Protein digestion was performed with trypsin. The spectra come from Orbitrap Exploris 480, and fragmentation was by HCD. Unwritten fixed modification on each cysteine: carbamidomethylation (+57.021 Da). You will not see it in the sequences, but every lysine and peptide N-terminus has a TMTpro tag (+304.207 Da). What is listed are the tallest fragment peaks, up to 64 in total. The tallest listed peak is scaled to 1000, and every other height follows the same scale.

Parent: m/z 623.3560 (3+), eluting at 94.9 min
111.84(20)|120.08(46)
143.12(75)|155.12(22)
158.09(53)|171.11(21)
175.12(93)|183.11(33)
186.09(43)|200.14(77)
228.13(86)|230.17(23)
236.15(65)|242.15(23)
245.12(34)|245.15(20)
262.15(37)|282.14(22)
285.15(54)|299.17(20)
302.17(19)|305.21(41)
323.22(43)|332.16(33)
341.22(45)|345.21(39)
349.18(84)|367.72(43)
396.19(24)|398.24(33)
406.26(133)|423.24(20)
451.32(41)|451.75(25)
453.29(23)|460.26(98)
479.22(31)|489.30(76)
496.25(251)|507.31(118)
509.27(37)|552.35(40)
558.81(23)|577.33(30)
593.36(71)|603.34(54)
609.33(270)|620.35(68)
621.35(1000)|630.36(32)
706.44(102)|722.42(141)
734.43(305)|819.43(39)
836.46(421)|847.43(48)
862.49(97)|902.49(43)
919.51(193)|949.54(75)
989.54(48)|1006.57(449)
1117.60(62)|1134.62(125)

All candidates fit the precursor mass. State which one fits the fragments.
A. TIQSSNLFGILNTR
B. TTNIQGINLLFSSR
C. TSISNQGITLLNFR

The answer is B.

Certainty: 99%
Identified fragments:
120.08,imm F
143.12,internal GI-CO
158.09,y1-NH3
171.11,internal GI
175.12,y1
186.09,internal QG
200.14,internal NI-CO
228.13,internal NI
242.15,internal IQ
245.12,y2-NH3
262.15,y2
285.15,internal GIN
299.17,internal IQG
305.21,cleaved tag
332.16,y3-NH3
341.22,internal INL
349.18,y3
398.24,internal GINL
406.26,b1
479.22,y4-NH3
489.30,b2-H2O
496.25,y4
507.31,b2
558.81,y10-H2O^2
593.36,a3
603.34,b3-H2O
609.33,y5
621.35,b3
706.44,a4
722.42,y6
734.43,b4
819.43,y7-NH3
836.46,y7
862.49,b5
902.49,b6-NH3
919.51,b6
949.54,y8
989.54,y9-NH3
1006.57,y9
1117.60,y10-NH3
1134.62,y10